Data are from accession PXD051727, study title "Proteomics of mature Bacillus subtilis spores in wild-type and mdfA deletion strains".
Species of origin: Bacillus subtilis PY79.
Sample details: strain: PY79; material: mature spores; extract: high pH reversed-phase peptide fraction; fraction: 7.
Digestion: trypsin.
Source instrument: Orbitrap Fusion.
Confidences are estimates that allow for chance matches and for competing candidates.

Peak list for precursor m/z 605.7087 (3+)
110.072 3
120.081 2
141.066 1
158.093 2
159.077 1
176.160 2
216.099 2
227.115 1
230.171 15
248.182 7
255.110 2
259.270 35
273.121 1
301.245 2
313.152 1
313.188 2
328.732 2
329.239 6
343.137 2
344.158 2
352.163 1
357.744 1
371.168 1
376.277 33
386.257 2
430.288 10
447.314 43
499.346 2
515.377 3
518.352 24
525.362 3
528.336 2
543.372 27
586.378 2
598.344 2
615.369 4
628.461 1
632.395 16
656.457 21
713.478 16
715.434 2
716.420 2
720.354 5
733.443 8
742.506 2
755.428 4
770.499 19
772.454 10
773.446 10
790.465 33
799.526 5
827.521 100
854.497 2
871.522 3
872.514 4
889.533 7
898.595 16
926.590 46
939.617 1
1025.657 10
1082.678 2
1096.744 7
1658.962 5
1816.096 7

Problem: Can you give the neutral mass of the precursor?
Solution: Taking the proton mass 1.00728 off the m/z and then multiplying by 3 gives 1814.104 Da.

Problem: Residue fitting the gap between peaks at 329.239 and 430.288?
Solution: Subtraction gives 101.049, which matches the residue mass of threonine (T) (101.048).

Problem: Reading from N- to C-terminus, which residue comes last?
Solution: K = lysine.

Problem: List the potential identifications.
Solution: [TMT6plex]-VTIIGGGVVGTNAAK[TMT6plex] [firm, 99%]

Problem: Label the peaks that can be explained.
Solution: 376.277: y1, 447.314: y2, 518.352: y3, 632.395: y4, 733.443: y5, 790.465: y6, 889.533: y7, 329.239: b1, 430.288: b2, 543.372: b3, 656.457: b4, 713.478: b5, 770.499: b6, 827.521: b7, 926.590: b8, 1025.657: b9, 1082.678: b10, 615.369: y4-NH3, 715.434: y5-H2O, 716.420: y5-NH3, 772.454: y6-H2O, 871.522: y7-H2O, 872.514: y7-NH3, 525.362: b3-H2O, 301.245: a1, 515.377: a3, 628.461: a4, 742.506: a6, 799.526: a7, 898.595: a8, 141.066: internal-GT-H2O, 159.077: internal-GT, 216.099: internal-TN, 255.110: internal-GTN-H2O, 273.121: internal-GTN, 313.188: internal-GGVV, 344.158: internal-GTNA, 230.171: intact tag

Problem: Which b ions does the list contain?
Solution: b1, b2, b3, b4, b5, b6, b7, b8, b9 and b10.

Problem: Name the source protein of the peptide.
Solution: Alanine dehydrogenase (ald, Q08352), residues 169 to 183.

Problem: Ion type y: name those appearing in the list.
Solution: y1, y2, y3, y4, y5, y6 and y7.